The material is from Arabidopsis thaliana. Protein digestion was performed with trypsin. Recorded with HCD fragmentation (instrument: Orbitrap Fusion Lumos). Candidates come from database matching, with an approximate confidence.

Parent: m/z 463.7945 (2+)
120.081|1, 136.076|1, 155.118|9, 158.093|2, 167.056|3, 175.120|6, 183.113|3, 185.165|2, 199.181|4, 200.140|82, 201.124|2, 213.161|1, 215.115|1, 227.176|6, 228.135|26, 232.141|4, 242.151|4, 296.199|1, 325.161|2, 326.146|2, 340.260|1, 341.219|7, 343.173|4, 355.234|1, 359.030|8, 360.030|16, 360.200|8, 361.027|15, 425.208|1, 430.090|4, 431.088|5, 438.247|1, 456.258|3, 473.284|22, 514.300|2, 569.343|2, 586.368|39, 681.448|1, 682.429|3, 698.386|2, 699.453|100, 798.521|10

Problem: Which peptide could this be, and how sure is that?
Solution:
1) [Carbamidomethyl]-AVILLQGR 85%

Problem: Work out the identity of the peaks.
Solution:
  158.09 y1-NH3
  175.12 y1
  185.17 int VI-CO
  199.18 int IL-CO
  200.14 a2
  213.16 int VI
  215.12 y2-NH3
  227.18 int IL
  228.14 b2
  232.14 y2
  242.15 int LQ
  340.26 int ILL
  341.22 b3
  343.17 y3-NH3
  355.23 int LLQ
  360.20 y3
  456.26 y4-NH3
  473.28 y4
  569.34 y5-NH3
  586.37 y5
  682.43 y6-NH3
  699.45 y6
  798.52 y7

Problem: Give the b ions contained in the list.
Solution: b2 and b3.

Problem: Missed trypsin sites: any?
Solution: Missed sites: 0.

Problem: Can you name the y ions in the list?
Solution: y1, y2, y3, y4, y5, y6 and y7.

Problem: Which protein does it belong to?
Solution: Large ribosomal subunit protein eL27z (RPL27A, Q9SKX8), residues 10 to 17 (other genes whose proteins hold it: 4).